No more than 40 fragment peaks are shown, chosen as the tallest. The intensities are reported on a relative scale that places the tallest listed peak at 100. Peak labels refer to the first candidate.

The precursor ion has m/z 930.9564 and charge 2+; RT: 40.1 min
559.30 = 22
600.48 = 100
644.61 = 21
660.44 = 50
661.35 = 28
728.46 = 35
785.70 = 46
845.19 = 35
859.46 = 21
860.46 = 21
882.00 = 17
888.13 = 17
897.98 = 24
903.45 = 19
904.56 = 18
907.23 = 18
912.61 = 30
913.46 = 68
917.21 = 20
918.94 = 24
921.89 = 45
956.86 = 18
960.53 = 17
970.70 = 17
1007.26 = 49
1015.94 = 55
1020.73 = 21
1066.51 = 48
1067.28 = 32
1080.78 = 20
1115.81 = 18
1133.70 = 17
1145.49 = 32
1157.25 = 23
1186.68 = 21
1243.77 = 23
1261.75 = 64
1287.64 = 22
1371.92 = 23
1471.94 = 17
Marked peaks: 600.48 = y5, 728.46 = y6, 970.70 = y8, 1186.68 = y10, 1371.92 = y12, 1020.73 = b10, 1133.70 = b11, 1261.75 = b12, 1471.94 = b14, 1243.77 = b12-18, 921.89 = precursor-18^2
Sequence: TGAM[Oxidation]LGQSEELQPLSQR
Confidence: strong, 90%
Modified residues: oxidation on M4
Formula: C76H129N23O29S
Theoretical neutral mass: 1859.9047 Da
Precursor mass error: -3.5 ppm
Matched intensity: 31%
From protein: MKIAA1065 protein (Epn2, Q69ZS5)
Position in protein: 228-244
Measured neutral mass: 1859.898 Da
Order taken from the database: T1-L5, G6-Q7, S8-E9, P13-L14, S15-R17

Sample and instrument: Source species: Mus musculus. Sample details: strain: C57BL/6; material: brain cortex. Digestion: trypsin. Instrument used: Orbitrap Fusion Lumos. Fragmentation used: CID. MS2 resolution: low (0.5 m/z tolerance).